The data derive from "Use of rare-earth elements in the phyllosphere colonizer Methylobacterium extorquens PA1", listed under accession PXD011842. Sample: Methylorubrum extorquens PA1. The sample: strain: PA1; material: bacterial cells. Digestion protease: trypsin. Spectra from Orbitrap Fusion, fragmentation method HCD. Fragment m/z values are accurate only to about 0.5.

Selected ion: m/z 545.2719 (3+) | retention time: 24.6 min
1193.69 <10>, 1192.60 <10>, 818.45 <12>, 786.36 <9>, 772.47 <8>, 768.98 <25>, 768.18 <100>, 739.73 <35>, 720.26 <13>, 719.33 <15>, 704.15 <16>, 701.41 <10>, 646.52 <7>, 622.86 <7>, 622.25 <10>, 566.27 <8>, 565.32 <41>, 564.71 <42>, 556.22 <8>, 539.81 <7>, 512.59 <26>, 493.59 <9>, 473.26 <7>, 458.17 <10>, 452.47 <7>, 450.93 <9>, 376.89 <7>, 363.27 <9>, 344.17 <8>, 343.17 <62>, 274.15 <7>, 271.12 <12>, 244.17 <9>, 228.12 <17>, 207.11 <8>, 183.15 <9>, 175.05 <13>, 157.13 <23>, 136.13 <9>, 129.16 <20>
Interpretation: VGAYDPMKAKDDPAR 99%
Calculated mass: 1632.7930 Da | Error: +0.5 ppm | Explained intensity: 64% | Bonds covered: 11 of 14 | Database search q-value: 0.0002 | Source protein: Small ribosomal subunit protein bS16 (rpsP, A9W0G1)
Peak labels: 768.18 -> y14++; 343.17 -> y3; 564.71 -> y10++; 739.73 -> y13++; 512.59 -> y14+++; 157.13 -> b2 or y1-H2O; 129.16 -> a2; 228.12 -> b3; 704.15 -> y12++; 175.05 -> y1; 458.17 -> y4; 622.25 -> y11++; 701.41 -> y6; 450.93 -> y8++; 493.59 -> y13+++; 136.13 -> immonium Y; 772.47 -> y7; 646.52 -> b12++; 376.89 -> y10+++